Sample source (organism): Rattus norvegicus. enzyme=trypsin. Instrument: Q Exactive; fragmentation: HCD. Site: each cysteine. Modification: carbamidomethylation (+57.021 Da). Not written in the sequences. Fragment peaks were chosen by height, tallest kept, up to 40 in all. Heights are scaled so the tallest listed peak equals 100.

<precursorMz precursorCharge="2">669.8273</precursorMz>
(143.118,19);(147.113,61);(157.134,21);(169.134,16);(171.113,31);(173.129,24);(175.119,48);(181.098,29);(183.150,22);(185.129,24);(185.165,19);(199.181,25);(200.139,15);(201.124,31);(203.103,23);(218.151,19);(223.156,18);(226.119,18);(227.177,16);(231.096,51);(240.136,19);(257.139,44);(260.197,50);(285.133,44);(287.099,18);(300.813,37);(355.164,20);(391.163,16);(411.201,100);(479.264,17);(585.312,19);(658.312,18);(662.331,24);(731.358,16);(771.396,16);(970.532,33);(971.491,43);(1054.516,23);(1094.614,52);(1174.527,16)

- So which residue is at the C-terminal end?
  Lysine, i.e. K.

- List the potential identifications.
  HFDFLAEFNAK (0.99)

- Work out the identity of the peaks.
  147.113 = y(1); 218.151 = y(2); 479.264 = y(4); 1054.516 = y(9); 285.133 = b(2); 731.358 = b(6); 200.139 = y(2)-H2O; 201.124 = y(2)-NH3; 1174.527 = b(10)-H2O; 257.139 = a(2); 391.163 = internal EFN

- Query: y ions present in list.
  y1, y2, y4 and y9.

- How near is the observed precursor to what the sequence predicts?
  Computed m/z 669.8275, giving -0.3 ppm error.